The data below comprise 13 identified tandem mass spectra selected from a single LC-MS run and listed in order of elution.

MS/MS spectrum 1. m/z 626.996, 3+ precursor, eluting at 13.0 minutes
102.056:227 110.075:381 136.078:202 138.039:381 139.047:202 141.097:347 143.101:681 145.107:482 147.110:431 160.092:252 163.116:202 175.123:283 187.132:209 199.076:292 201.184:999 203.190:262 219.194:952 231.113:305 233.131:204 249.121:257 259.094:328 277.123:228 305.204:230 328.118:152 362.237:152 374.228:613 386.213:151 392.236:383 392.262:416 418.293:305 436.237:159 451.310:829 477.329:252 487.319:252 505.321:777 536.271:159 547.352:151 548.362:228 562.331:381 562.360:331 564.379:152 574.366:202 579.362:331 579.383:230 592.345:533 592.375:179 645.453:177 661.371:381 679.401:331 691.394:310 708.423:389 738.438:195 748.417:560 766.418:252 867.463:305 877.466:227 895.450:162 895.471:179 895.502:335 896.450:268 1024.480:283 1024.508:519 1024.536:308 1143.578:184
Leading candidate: [+304.2054]-SLSSSEEFEQK[+304.2054]
Estimated probability: 0.99
Modified residues: an iTRAQ 8-plex tag on the N-terminus and an iTRAQ 8-plex tag on K11
Theoretical neutral mass: 1877.9832 Da
Annotation:
- 102.056: immonium E
- 451.310: y1+
- 477.329: a2+
- 487.319: b2-H2O+
- 505.321: b2+
- 562.360: y2-NH3+
- 579.383: y2+
- 661.371: b4-H2O+
- 679.401: b4+
- 691.394: y3-NH3+
- 708.423: y3+
- 748.417: b5-H2O+
- 766.418: b5+
- 877.466: b6-H2O+
- 895.471: b6+
- 1024.508: b7+

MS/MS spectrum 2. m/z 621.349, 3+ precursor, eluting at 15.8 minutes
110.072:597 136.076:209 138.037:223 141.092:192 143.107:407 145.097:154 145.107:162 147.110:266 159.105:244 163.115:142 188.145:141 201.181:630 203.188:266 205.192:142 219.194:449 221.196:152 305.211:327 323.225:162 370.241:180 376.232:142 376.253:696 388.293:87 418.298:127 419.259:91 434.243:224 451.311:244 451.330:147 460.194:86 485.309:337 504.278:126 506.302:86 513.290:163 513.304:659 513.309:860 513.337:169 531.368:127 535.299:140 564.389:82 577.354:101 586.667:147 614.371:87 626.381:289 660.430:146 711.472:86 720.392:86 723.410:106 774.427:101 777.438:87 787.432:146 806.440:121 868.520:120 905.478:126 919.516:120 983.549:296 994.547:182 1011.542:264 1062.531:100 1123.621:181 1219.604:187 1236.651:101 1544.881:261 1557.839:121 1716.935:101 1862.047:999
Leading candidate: [+304.2054]-AHILEDEK[+304.2054]VEA
Estimated probability: 0.99
Modified residues: an iTRAQ 8-plex tag on the N-terminus and an iTRAQ 8-plex tag on K8
Theoretical neutral mass: 1861.0407 Da
Protein match: Small ribosomal subunit protein uS5 (Ahy_B03g062458, A0A444ZUC4)
Annotation:
- 110.072: immonium H
- 305.211: intact tag
- 370.241: b4++
- 376.253: b1+
- 485.309: a2+
- 513.309: b2+
- 626.381: b3+
- 868.520: b5+
- 983.549: b6+
- 994.547: y6+
- 1236.651: y8+
- 1544.881: b8+
- 1862.047: parent+

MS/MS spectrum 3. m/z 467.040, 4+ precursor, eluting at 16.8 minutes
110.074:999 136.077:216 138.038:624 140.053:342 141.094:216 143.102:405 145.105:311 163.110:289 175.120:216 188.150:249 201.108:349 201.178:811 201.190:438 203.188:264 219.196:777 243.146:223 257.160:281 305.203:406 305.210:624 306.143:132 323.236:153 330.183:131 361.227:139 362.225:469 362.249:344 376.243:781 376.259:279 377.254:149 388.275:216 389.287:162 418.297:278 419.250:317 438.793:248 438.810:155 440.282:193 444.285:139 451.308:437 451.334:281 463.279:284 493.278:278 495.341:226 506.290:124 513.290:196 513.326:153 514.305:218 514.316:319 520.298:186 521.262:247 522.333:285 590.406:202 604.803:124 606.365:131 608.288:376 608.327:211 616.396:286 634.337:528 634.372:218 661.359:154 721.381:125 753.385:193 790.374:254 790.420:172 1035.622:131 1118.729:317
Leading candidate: [+304.2054]-GTGNLELVAVRK[+304.2054]
Estimated probability: 0.90
Modified residues: an iTRAQ 8-plex tag on the N-terminus and an iTRAQ 8-plex tag on K12
Theoretical neutral mass: 1864.1356 Da
Annotation:
- 305.210: intact tag
- 362.225: b1+
- 438.793: y5++
- 451.308: y1+
- 463.279: b2+
- 495.341: y6++
- 520.298: b3+
- 616.396: y8++
- 634.337: b4+
- 1118.729: y7+

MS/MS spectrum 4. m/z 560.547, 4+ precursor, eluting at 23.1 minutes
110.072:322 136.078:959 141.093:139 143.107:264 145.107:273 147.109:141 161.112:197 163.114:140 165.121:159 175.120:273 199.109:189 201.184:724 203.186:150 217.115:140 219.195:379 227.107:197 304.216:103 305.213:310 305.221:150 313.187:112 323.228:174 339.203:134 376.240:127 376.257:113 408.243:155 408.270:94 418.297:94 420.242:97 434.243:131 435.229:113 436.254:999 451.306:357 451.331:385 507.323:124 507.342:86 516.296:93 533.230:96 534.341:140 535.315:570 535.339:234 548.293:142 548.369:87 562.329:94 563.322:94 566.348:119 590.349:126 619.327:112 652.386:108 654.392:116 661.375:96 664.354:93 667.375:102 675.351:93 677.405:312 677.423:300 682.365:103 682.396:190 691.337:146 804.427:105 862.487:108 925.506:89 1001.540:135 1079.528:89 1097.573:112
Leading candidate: [+304.2054]-MVFSSSATVYGQPEK[+304.2054]
Estimated probability: 0.90
Modified residues: an iTRAQ 8-plex tag on the N-terminus and an iTRAQ 8-plex tag on K15
Theoretical neutral mass: 2238.1816 Da
Annotation:
- 136.078: immonium Y
- 339.203: y3++
- 436.254: b1+
- 451.306: y1+
- 507.323: a2+
- 535.315: b2+
- 563.322: y2-NH3+
- 654.392: a3+
- 677.405: y3+
- 682.396: b3+
- 862.487: y5+
- 1097.573: b8-H2O+

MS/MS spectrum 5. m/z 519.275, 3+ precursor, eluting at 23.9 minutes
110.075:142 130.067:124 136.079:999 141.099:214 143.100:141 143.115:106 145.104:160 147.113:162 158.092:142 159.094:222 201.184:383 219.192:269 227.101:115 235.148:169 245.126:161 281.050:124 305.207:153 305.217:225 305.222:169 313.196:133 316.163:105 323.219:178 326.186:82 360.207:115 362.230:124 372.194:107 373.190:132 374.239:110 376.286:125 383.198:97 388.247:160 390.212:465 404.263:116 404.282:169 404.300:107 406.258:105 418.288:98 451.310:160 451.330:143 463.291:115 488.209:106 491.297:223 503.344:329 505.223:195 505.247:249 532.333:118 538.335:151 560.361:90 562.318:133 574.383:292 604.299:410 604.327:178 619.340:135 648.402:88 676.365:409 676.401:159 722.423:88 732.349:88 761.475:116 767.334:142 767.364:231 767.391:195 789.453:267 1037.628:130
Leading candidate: [+304.2054]-WAGGLYVDQSR
Estimated probability: 0.99
Modified residues: an iTRAQ 8-plex tag on the N-terminus
Theoretical neutral mass: 1554.8097 Da
Annotation:
- 158.092: y1-NH3+
- 159.094: immonium W
- 245.126: y2-NH3+
- 372.194: y3-H2O+
- 390.212: y3+
- 463.291: a1+
- 488.209: y4-NH3+
- 491.297: b1+
- 505.223: y4+
- 562.318: b2+
- 604.299: y5+
- 619.340: b3+
- 676.365: b4+
- 767.364: y6+
- 789.453: b5+

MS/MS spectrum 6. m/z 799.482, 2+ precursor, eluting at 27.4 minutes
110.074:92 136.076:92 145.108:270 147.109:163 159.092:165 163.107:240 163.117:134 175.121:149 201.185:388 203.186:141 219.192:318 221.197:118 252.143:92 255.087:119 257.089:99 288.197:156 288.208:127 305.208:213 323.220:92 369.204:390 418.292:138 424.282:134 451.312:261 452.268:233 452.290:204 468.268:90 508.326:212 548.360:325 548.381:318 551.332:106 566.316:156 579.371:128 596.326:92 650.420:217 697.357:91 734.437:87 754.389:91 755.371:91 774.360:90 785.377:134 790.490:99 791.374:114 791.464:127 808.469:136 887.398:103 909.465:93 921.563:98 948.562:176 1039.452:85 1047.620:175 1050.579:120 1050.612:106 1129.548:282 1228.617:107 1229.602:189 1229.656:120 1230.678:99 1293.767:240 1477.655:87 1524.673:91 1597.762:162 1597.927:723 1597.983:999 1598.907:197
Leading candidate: [+304.2054]-FVVSALEPK[+304.2054]
Estimated probability: 0.90
Modified residues: an iTRAQ 8-plex tag on the N-terminus and an iTRAQ 8-plex tag on K9
Theoretical neutral mass: 1596.9701 Da
Annotation:
- 424.282: a1+
- 451.312: y1+
- 548.381: y2+
- 650.420: b3+
- 790.490: y4+
- 808.469: b5+
- 921.563: b6+
- 948.562: y6+
- 1047.620: y7+
- 1050.612: b7+

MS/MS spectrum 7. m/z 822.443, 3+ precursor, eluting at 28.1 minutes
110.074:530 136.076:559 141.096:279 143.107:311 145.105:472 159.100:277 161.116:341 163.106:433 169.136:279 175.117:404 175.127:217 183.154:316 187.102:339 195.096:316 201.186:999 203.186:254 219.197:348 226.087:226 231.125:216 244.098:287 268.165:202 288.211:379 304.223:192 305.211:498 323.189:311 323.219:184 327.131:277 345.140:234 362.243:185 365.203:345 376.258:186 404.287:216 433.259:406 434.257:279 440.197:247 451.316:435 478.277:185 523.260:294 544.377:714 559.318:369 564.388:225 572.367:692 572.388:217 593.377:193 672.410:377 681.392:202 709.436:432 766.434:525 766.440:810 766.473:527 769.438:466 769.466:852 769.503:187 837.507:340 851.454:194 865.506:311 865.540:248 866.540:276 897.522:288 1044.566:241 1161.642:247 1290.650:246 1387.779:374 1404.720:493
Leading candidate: [+304.2054]-GPLHGVPVNETYQPLGVIDR
Estimated probability: 0.99
Modified residues: an iTRAQ 8-plex tag on the N-terminus
Theoretical neutral mass: 2464.3381 Da
Annotation:
- 136.076: immonium Y
- 175.117: y1+
- 268.165: internal-PLG
- 305.211: intact tag
- 327.131: internal-NET-H2O
- 345.140: internal-NET
- 433.259: b6++
- 544.377: a3+
- 559.318: y5+
- 572.367: b3+
- 672.410: y6+
- 709.436: b4+
- 766.440: b5+
- 769.466: y7+
- 865.506: b6+
- 897.522: y8+
- 1161.642: y10+
- 1290.650: y11+
- 1387.779: b11-H2O+
- 1404.720: y12+

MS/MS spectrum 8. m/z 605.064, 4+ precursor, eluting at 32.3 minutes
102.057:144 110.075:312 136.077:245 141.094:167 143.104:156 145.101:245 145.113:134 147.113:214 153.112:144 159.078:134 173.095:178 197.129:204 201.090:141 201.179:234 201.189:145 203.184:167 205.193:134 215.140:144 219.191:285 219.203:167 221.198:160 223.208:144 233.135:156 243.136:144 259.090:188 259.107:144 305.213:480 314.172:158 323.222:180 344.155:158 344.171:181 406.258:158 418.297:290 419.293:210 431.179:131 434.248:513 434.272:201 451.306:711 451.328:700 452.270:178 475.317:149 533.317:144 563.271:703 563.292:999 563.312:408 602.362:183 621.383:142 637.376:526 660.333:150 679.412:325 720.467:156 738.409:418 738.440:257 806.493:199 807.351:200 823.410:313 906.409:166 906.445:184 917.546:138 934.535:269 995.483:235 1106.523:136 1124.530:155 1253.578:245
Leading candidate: [+304.2054]-EEPYTAEEIEAITGEK[+304.2054]
Estimated probability: 0.99
Modified residues: an iTRAQ 8-plex tag on the N-terminus and an iTRAQ 8-plex tag on K16
Theoretical neutral mass: 2416.2471 Da
Protein match: Galactokinase (Ahy_B01g055503, A0A445AWB8)
Annotation:
- 136.077: immonium Y
- 406.258: a1+
- 434.248: b1+
- 451.306: y1+
- 563.292: b2+
- 637.376: y3+
- 660.333: b3+
- 738.409: y11-H2O++
- 738.440: y4+
- 823.410: b4+
- 906.445: b5-H2O+
- 995.483: b6+
- 1106.523: b7-H2O+
- 1124.530: b7+
- 1253.578: b8+

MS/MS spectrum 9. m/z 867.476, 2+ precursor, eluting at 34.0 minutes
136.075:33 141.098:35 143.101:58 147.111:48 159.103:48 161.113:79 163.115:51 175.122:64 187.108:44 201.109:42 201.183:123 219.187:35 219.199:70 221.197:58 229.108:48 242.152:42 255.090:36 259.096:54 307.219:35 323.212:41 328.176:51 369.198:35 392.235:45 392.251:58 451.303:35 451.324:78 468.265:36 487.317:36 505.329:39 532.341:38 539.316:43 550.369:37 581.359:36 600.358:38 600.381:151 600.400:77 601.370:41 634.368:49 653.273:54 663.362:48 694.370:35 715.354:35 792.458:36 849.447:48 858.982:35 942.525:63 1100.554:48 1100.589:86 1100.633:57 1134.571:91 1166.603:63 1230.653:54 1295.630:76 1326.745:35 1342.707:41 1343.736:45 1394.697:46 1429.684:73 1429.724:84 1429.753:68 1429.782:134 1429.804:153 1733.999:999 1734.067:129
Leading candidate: [+304.2054]-SLEGTNLDALLQR
Estimated probability: 0.90
Modified residues: an iTRAQ 8-plex tag on the N-terminus
Theoretical neutral mass: 1732.9626 Da
Annotation:
- 175.122: y1+
- 392.251: b1+
- 487.317: b2-H2O+
- 505.329: b2+
- 600.381: y5+
- 634.368: b3+
- 663.362: y12-NH3++
- 858.982: parent-NH3++
- 942.525: y8+
- 1100.589: y10+
- 1342.707: y12+

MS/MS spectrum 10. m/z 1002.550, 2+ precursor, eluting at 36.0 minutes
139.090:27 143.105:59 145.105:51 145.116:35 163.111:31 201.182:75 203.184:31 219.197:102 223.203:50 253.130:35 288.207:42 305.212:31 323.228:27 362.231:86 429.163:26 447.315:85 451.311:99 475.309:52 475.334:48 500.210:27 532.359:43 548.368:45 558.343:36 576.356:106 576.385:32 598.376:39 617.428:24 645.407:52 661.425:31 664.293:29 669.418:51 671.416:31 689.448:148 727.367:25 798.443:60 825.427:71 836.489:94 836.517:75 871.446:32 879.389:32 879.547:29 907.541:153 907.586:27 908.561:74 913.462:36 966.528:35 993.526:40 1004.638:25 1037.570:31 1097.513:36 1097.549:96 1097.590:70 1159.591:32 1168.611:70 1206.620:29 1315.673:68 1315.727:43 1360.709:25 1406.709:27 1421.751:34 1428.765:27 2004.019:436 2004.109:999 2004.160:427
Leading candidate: [+304.2054]-GLTIFAPSDEAFK[+304.2054]
Estimated probability: 0.99
Modified residues: an iTRAQ 8-plex tag on the N-terminus and an iTRAQ 8-plex tag on K13
Theoretical neutral mass: 2003.1189 Da
Annotation:
- 305.212: intact tag
- 362.231: b1+
- 447.315: a2+
- 451.311: y1+
- 475.309: b2+
- 548.368: a3+
- 558.343: b3-H2O+
- 576.356: b3+
- 598.376: y2+
- 669.418: y3+
- 689.448: b4+
- 836.517: b5+
- 907.541: b6+
- 1097.590: y7+
- 1168.611: y8+
- 1315.673: y9+
- 1406.709: b11+
- 1428.765: y10+
- 2004.109: parent+

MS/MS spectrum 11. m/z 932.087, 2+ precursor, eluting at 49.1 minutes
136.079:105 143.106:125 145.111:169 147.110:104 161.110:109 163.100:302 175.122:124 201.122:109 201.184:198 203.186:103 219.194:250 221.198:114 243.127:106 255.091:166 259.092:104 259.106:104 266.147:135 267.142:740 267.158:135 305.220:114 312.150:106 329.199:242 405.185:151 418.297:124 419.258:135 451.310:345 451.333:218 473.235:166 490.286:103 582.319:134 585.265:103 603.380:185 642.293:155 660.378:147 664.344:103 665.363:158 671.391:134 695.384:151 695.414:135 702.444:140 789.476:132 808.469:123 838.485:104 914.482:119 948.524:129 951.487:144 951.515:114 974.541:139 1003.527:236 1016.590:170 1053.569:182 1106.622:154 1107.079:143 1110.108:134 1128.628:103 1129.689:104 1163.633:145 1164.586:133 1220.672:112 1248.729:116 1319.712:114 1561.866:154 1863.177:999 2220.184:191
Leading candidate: [+304.2054]-NALVSGLGLLGIK[+304.2054]
Estimated probability: 0.90
Modified residues: an iTRAQ 8-plex tag on the N-terminus and an iTRAQ 8-plex tag on K13
Theoretical neutral mass: 1862.1814 Da
Annotation:
- 419.258: b1+
- 451.310: y1+
- 490.286: b2+
- 603.380: b3+
- 702.444: b4+
- 789.476: b5+
- 1016.590: b8+
- 1129.689: b9+
- 1863.177: parent+

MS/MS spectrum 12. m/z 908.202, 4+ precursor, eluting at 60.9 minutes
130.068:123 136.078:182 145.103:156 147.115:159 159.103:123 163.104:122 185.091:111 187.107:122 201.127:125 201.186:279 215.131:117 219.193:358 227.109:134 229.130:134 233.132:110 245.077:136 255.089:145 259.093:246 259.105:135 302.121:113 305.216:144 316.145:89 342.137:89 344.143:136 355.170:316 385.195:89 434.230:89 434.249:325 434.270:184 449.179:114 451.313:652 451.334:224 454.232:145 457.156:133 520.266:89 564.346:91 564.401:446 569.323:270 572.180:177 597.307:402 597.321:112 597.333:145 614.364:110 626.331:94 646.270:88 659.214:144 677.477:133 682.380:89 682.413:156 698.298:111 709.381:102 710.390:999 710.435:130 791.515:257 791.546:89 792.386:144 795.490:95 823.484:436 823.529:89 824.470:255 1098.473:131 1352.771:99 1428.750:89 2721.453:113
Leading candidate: [+304.2054]-EYLIPDEDDSPEQVEDVWDFLNLIK[+304.2054]
Estimated probability: 0.90
Modified residues: an iTRAQ 8-plex tag on the N-terminus and an iTRAQ 8-plex tag on K25
Theoretical neutral mass: 3628.8286 Da
Protein match: Glucose-6-phosphate 1-dehydrogenase (Ahy_B02g057888, A0A445AD74)
Annotation:
- 136.078: immonium Y
- 344.143: internal-VED
- 434.249: b1+
- 449.179: internal-WDF
- 451.313: y1+
- 564.401: y2+
- 569.323: a2+
- 572.180: internal-PDEDD
- 597.321: b2+
- 677.477: y3+
- 682.413: a3+
- 710.390: b3+
- 791.515: y4+
- 823.484: b4+
- 1352.771: y8+

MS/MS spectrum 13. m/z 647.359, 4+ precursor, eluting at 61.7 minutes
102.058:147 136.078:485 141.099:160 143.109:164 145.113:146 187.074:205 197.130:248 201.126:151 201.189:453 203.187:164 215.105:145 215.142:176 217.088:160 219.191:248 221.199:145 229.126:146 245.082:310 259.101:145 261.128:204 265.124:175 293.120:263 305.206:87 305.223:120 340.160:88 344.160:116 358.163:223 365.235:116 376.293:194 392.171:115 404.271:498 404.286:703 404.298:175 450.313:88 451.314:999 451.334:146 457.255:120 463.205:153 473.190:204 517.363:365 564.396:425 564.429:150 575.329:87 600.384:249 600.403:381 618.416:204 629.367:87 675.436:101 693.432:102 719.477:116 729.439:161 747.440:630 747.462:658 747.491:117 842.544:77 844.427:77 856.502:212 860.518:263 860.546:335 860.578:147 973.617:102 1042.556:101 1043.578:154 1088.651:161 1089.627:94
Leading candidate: [+304.2054]-VLTELLDELDVGEYEIK[+304.2054]
Estimated probability: 0.99
Modified residues: an iTRAQ 8-plex tag on the N-terminus and an iTRAQ 8-plex tag on K17
Theoretical neutral mass: 2585.4301 Da
Annotation:
- 136.078: immonium Y
- 376.293: a1+
- 404.286: b1+
- 451.314: y1+
- 517.363: b2+
- 564.396: y2+
- 600.403: b3-H2O+
- 618.416: b3+
- 675.436: y3-H2O+
- 693.432: y3+
- 729.439: b4-H2O+
- 747.462: b4+
- 842.544: b5-H2O+
- 856.502: y4+
- 860.546: b5+
- 973.617: b6+
- 1042.556: y6+
- 1088.651: b7+

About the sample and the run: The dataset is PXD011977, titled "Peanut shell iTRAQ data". The origin of the sample is Arachis hypogaea. Experimental condition: run type: fraction series; material: shell; extract: high-pH reversed-phase peptide fraction; itraq channels: mixed treatment conditions. For digestion, trypsin was used. MS/MS acquired on TripleTOF 5600.